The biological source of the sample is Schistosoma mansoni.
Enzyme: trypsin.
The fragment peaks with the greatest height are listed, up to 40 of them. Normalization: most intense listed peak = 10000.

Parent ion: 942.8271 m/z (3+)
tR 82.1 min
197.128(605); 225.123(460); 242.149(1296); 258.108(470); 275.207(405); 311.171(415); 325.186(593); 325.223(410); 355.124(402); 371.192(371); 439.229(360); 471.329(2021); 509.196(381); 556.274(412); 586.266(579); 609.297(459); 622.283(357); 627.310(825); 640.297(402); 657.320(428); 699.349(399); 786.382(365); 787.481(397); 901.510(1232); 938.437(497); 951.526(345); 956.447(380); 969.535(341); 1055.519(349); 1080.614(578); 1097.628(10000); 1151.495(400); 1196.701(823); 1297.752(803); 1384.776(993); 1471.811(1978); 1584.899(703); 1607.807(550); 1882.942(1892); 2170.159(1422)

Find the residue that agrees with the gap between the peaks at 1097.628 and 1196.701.
Observed difference: 99.073. Matching residue: valine (V). Residue mass: 99.068.

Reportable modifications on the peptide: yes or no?
Modified: yes (oxidation on M11).

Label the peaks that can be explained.
  275.21 y2
  471.33 y4
  901.51 y8
  1097.63 y10
  1196.70 y11
  1297.75 y12
  1384.78 y13
  1471.81 y14
  1584.90 y15
  2170.16 y20
  242.15 b2
  371.19 b3
  556.27 b5
  657.32 b6
  1080.61 y10-NH3
  225.12 b2-NH3
  640.30 b6-NH3
  197.13 internal-PV
  258.11 internal-QE
  311.17 internal-PVN
  325.19 internal-PVQ
  325.22 internal-PVK
  439.23 internal-PVQN
  586.27 internal-PVQNM[Oxidation]
  627.31 internal-PVNSTQ
  699.35 internal-PVQNM[Oxidation]L

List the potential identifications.
IQENATPVQNM[Oxidation]LSSTVPVNSTQPVKK
Confidence in the match: secure
Alternative assignments: none

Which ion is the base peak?
The signal at m/z 1097.628 is annotated y10: the last 10 residues (PVNSTQPVKK), charge 1+.